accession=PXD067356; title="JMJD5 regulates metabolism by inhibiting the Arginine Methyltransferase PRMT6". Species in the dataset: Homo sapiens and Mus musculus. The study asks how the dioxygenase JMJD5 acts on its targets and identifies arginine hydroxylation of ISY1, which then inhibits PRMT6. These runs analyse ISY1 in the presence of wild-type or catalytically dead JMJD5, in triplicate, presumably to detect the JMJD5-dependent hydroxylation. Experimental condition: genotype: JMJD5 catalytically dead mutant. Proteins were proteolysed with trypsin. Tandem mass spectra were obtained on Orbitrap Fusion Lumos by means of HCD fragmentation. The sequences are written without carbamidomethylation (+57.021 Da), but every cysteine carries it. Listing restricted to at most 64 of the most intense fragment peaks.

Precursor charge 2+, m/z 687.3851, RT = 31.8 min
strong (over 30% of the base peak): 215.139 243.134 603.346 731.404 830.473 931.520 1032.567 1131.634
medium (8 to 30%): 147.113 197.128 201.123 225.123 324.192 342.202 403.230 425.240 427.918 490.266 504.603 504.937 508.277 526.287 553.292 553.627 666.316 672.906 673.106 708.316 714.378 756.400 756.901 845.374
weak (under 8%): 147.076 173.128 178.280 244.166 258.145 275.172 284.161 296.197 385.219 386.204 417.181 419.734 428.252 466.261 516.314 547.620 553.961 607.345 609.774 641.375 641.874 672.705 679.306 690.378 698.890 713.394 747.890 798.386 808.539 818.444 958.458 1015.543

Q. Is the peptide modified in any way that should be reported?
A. No, there is none to report.

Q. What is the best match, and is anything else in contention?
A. {"ELVTTVQSLQQK": "very high"}

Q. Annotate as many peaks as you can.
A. 147.113 (y1+), 173.128 (int VT-CO), 201.123 (int VT), 215.139 (a2+), 225.123 (b2-H2O+), 243.134 (b2+), 258.145 (y2-NH3+), 275.172 (y2+), 324.192 (b3-H2O+), 342.202 (b3+), 385.219 (y3-H2O+), 386.204 (y3-NH3+), 403.230 (y3+), 425.240 (b4-H2O+), 428.252 (int VQSL), 466.261 (y8++), 508.277 (y9-NH3++), 516.314 (y4+), 526.287 (b5-H2O+), 603.346 (y5+), 713.394 (y6-H2O+), 714.378 (y6-NH3+), 731.404 (y6+), 830.473 (y7+), 931.520 (y8+), 1015.543 (y9-NH3+), 1032.567 (y9+), 1131.634 (y10+)

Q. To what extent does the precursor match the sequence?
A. Compared with the calculated m/z (687.3854), the error amounts to -0.4 ppm.

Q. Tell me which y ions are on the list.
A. y1, y2, y3, y4, y5, y6, y7, y8, y9 and y10.